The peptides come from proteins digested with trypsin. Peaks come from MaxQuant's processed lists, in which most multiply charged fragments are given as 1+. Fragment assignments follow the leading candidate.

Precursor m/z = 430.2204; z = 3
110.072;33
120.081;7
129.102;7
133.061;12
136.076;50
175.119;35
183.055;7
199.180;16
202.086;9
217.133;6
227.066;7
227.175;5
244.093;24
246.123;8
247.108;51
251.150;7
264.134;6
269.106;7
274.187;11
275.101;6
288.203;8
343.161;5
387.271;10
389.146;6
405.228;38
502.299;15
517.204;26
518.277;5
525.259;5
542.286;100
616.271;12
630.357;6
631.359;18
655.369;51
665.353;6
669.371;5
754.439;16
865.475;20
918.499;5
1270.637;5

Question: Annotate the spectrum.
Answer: 175.119: y1+ +R; 274.187: y2+ +V; 405.228: y3+ +M; 542.286: y4+ +H; 655.369: y5+ +L; 754.439: y6+ +V; 525.259: y4-NH3+; 865.475: y7-NH3+; 275.101: b2-NH3+; 389.146: b3-H2O+; 517.204: b4-H2O+; 616.271: b5-H2O+; 264.134: a2+; 244.093: DQ internal; 251.150: LH internal; 269.106: HM internal; 343.161: DQV internal; 110.072: imm. H; 136.076: imm. Y

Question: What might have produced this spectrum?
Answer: QYDQVLHMVR (0.99)

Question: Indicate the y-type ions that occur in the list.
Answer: y1, y2, y3, y4, y5 and y6.

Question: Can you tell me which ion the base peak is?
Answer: Ion: y4+. m/z: 542.286. Corresponds to the last 4 residues (HMVR), charge 1+.